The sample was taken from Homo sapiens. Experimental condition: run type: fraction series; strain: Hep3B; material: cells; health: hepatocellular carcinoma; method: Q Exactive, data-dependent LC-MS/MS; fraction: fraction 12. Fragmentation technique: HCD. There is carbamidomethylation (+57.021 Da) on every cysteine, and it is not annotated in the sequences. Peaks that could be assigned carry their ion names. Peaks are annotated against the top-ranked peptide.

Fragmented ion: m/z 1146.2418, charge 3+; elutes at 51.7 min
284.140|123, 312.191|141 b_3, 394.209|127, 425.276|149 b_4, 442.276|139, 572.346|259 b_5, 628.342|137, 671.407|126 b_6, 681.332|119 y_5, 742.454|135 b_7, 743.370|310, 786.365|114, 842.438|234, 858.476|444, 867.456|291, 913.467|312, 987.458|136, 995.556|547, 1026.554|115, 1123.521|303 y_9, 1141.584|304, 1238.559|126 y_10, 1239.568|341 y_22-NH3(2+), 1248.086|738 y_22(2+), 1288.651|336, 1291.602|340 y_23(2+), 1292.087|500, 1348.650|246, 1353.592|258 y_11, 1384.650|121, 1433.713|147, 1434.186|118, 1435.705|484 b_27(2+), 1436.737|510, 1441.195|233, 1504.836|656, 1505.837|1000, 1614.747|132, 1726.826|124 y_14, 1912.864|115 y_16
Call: PITLFVALSPQGTAQGELFLDDGHTFNYQTR
Assignment confidence: probable
Other possibilities: -
Modified residues: none | Calculated mass: 3435.7099 Da | Mass error: -1.8 ppm | Matched intensity: 34% | Backbone bonds with an ion: 14 of 30 | Protein's organism: Homo sapiens | Stretches of unproven order: P1-T3, P10-Q15, G16-E17, L18-L20, G23-F26, Y28-R31